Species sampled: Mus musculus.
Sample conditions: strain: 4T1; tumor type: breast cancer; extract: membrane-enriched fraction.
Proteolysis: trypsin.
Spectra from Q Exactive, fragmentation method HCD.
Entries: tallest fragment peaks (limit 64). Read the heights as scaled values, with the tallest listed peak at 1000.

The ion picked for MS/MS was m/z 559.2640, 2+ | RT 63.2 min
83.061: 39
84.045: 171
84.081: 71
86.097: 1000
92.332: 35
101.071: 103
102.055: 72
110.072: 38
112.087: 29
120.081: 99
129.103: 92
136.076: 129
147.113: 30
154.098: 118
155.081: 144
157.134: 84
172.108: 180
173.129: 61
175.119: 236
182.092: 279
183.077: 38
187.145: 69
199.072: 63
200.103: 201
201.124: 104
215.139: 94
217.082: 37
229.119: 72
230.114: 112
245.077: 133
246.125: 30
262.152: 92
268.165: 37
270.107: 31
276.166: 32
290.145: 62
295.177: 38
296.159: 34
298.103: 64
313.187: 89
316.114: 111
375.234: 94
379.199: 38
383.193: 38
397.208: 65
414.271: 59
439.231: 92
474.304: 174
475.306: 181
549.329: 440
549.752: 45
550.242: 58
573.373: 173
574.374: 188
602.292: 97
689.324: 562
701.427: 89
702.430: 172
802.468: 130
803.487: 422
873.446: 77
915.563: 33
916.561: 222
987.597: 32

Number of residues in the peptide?
9 amino acid residues.

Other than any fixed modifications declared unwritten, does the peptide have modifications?
No.

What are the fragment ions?
84.045 imm(E-H2O), 86.097 imm(L/I), 102.055 a1, 112.087 imm(R-NH3), 136.076 imm(Y), 175.119 y1, 217.082 a2, 245.077 b2, 276.166 y2, 298.103 b3-H2O, 316.114 b3, 439.231 y3, 602.292 y4, 689.324 y5, 873.446 y7

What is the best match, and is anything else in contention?
1. EDAISYYTR (0.99)
Probable second peptide in the scan: QAITQVVISR, charge 2, m/z 557.83; its peaks: 200.103 b2, 262.152 y2, 313.187 b3, 375.234 y3, 474.304 y4, 573.373 y5, 701.427 y6, 915.563 y8